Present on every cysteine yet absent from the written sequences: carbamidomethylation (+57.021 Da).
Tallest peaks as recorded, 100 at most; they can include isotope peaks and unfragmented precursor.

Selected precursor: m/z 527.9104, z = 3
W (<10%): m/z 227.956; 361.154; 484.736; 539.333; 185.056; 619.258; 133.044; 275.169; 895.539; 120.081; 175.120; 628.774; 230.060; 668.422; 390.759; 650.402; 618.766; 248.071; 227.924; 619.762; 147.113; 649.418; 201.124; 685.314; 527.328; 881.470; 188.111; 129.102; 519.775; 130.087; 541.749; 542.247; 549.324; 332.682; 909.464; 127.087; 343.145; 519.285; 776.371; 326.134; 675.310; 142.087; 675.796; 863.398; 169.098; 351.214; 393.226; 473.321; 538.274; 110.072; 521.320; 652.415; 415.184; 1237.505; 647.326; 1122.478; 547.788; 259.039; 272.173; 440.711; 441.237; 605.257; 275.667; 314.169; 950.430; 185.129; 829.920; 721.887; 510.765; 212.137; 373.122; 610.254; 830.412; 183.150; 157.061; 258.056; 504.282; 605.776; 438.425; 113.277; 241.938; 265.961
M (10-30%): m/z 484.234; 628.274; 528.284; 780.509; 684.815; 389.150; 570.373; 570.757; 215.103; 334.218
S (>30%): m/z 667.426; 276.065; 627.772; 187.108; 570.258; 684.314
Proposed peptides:
1. DVLDGDSSEDRAFR 0.99
Elemental formula: C64H100N20O27
Precursor mass error: +1.7 ppm
Explained intensity: 45%
Protein's organism: Heterocephalus glaber
Cleavage: one end was not made by the enzyme
Peak annotations: 120.081 (F immonium); 175.120 (y1); 187.108 (a2); 188.111 (a2 iso1); 215.103 (b2); 275.169 (y4(2+)); 275.667 (y4(2+) iso1); 332.682 (y5(2+)); 393.226 (y3); 484.234 (y8(2+)); 484.736 (y8(2+) iso1); 541.749 (y9(2+)); 542.247 (y9(2+) iso1); 549.324 (y4); 570.258 (y10(2+)); 570.757 (y10(2+) iso1); 618.766 (y11-H2O(2+)); 619.258 (y11-NH3(2+)); 619.762 (y11-NH3(2+) iso1); 627.772 (y11(2+)); 628.274 (y11(2+) iso1); 628.774 (y11(2+) iso2); 647.326 (y5-NH3); 675.310 (y12-H2O(2+)); 675.796 (y12-NH3(2+)); 684.314 (y12(2+)); 684.815 (y12(2+) iso1); 685.314 (y12(2+) iso2); 776.371 (y6-NH3); 863.398 (y7-NH3); 950.430 (y8-NH3); 1122.478 (y10-NH3); 1237.505 (y11-NH3)

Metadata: Organisms in this study: Mus musculus and Heterocephalus glaber. Conditions of this sample: extract: in-gel tryptic digest. Cleaved with trypsin. Fragment spectra were generated by HCD and measured on Orbitrap Exploris 480.